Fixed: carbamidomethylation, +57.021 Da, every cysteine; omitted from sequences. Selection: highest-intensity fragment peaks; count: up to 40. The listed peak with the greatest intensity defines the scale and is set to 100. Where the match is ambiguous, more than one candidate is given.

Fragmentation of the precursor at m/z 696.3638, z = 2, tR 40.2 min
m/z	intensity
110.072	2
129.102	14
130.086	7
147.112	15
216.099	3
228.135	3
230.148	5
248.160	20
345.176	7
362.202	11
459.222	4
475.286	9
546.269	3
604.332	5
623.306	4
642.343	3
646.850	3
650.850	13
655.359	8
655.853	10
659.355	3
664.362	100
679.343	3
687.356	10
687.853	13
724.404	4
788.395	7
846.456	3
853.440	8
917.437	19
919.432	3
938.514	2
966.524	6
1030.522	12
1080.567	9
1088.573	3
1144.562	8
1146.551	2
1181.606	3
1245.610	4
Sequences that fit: {"M(ox)RIELEELNTK": "99%"}
Modifications: oxidation on M1; Monoisotopic mass: 1390.7126 Da; Precursor mass error: +0.3 ppm; Bond coverage: 8 of 10; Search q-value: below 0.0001; Precursor neutral mass: 1390.713 Da; Residues the ladder does not order: M1-R2, I3-E4
Annotated peaks:
y1+: 147.11
y2+: 248.16
y3+: 362.20
y4+: 475.29
y5+: 604.33
y7+: 846.46
y9+: 1088.57
b4+: 546.27
b5+: 659.36
b6+: 788.40
b7+: 917.44
b7++: 459.22
b8+: 1030.52
b9+: 1144.56
b10+: 1245.61
b10++: 623.31
y1-H2O+: 129.10
y1-NH3+: 130.09
y2-H2O+: 230.15
y3-NH3+: 345.18
b7-CH4SO+: 853.44
b8-CH4SO+: 966.52
b9-CH4SO+: 1080.57
b10-CH4SO+: 1181.61
precursor-CH4SO++: 664.36
precursor-H2O++: 687.36
precursor-NH3++: 687.85
int. NT: 216.10
int. LN: 228.14

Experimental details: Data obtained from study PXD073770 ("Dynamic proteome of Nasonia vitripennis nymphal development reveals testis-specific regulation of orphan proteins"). The biological material was derived from Nasonia vitripennis. Digestion protease: trypsin. The peptides were measured on Q Exactive HF.